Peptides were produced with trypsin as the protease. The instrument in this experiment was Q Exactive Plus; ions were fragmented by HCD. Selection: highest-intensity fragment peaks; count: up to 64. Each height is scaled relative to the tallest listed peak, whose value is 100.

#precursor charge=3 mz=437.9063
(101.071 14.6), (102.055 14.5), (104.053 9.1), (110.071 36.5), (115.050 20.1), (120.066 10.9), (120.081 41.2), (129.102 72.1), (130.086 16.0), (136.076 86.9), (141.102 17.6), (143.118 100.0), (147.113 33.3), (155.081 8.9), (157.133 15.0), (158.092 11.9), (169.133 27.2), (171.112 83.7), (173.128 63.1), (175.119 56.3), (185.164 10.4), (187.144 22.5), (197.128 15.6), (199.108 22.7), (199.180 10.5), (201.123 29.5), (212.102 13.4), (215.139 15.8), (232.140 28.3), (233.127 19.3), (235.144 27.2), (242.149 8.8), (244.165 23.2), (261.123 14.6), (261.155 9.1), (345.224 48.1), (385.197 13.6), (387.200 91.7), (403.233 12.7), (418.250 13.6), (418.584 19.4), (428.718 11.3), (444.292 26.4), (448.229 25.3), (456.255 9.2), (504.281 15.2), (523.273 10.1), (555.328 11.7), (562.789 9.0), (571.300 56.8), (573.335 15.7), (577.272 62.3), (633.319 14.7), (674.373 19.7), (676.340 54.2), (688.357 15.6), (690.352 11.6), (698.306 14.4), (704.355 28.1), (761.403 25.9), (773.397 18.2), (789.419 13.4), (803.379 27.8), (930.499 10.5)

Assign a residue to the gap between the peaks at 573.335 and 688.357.
The peaks are 115.022 apart, matching aspartate (D) with residue mass 115.027.

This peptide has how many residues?
Residues: 11.

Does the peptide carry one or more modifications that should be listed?
Yes, it bears a diglycine remnant of ubiquitin on K5.

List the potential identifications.
- VAPNK(gg)DEVLGR (prob. 0.99)

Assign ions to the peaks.
immonium E 102.055, a2 143.118, y1-NH3 158.092, b2 171.112, y1 175.119, y2 232.140, y3 345.224, y4 444.292, y5-H2O 555.328, y9-NH3++ 562.789, y9++ 571.300, y5 573.335, y6 688.357, internal-PNK(gg)DE 698.306, y7 930.499

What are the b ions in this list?
b2.

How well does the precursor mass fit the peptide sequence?
+2.1 ppm, based on a calculated m/z of 437.9054.